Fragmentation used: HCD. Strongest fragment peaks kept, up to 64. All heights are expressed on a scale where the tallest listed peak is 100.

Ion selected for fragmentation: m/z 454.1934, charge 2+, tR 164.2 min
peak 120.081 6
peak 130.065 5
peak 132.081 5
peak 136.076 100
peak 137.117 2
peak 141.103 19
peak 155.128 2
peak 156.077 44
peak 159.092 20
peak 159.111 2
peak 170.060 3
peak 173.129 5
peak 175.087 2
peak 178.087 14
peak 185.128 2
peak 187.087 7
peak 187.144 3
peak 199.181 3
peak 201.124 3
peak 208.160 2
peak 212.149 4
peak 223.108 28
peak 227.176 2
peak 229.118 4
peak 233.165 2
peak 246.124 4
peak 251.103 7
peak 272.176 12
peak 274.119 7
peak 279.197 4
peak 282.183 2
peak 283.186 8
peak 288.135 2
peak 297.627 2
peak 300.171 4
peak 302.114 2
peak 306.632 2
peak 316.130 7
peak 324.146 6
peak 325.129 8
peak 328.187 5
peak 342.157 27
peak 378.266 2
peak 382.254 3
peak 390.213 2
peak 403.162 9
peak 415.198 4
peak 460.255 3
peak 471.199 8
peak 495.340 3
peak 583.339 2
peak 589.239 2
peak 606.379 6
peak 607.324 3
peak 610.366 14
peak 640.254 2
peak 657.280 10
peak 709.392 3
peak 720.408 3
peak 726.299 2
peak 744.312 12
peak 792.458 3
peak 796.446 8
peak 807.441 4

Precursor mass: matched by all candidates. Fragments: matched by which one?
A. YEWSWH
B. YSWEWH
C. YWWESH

YSWEWH, choice B. Counting the matched b and y ions gives 3 for A, 6 for B and 2 for C.

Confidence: 98%
Annotated peaks: 136.076 immonium Y, 156.077 y1, 223.108 a2, 342.157 y2, 159.092 immonium W, 744.312 y5, 657.280 y4, 403.162 int SWE, 471.199 y3, 274.119 int SW, 316.130 int WE, 251.103 b2, 324.146 y2-H2O, 246.124 int SW-CO, 726.299 y5-H2O, 288.135 int WE-CO, 589.239 int SWEW